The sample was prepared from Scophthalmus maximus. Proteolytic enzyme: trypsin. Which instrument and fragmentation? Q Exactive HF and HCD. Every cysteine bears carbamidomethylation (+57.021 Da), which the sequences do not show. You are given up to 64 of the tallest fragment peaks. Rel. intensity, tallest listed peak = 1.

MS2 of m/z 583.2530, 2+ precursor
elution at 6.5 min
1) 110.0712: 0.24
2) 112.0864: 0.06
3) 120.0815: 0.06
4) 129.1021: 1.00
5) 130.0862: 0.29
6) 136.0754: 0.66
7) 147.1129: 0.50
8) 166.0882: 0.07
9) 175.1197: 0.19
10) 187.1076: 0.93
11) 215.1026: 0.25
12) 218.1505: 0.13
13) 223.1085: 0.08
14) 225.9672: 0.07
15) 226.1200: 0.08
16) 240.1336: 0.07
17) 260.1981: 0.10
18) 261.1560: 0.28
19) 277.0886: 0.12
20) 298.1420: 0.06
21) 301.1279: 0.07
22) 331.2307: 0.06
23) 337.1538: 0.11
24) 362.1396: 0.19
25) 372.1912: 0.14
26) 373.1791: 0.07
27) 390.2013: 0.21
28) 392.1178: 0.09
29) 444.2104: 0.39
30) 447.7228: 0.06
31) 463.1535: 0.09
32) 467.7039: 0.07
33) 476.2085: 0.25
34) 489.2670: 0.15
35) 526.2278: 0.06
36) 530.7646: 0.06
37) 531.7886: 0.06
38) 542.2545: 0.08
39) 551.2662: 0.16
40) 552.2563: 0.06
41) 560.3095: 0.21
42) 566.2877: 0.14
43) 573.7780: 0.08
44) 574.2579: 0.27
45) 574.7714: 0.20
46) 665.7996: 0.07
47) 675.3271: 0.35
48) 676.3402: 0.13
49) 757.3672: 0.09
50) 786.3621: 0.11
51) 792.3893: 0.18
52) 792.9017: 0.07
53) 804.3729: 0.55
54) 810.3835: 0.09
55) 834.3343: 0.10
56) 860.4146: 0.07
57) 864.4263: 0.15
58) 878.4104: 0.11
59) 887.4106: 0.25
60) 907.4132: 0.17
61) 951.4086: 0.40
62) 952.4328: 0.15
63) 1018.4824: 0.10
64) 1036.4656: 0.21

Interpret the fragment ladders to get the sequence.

The 2+ precursor at m/z 583.2530 corresponds to a neutral mass of 1164.491 Da.

y ions: C-terminus first, starting mass water plus a proton (19.018):
y1 147.1129: +128.0951 = K
y2 261.1560: +114.0431 = N
y3 390.2013: +129.0453 = E
y4 489.2670: +99.0657 = V
y5 560.3095: +71.0425 = A
y6 675.3271: +115.0176 = D
y7 804.3729: +129.0458 = E
y8 951.4086: +147.0357 = M(+15.99)
Delta mass, final y ion to intact peptide (MH+): 214.09 = a mass that would fit D + V

Starting from a proton (1.007), the b series reads from the N-terminus:
b2 215.1026: +214.0953 = a mass that would fit D + V
b3 362.1396: +147.0370 = M(+15.99)

Together the steps give [214.0953]M[+15.9949]EDAVENK, with each open stretch written as its mass.

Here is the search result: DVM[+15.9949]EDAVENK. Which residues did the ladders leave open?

DV accounts for the 214.0953 gap (calc. 214.095).
The peptide's calculated mass is 1164.497 Da.

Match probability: 90%
Interpreted peaks: 129.1021 y1-H2O, 130.0862 y1-NH3, 147.1129 y1, 187.1076 a2, 215.1026 b2, 261.1560 y2, 298.1420 b3-CH4SO, 362.1396 b3, 372.1912 y3-H2O, 390.2013 y3, 444.2104 y8-CH4SO++, 476.2085 y8++, 489.2670 y4, 560.3095 y5, 675.3271 y6, 786.3621 y7-H2O, 804.3729 y7, 887.4106 y8-CH4SO, 951.4086 y8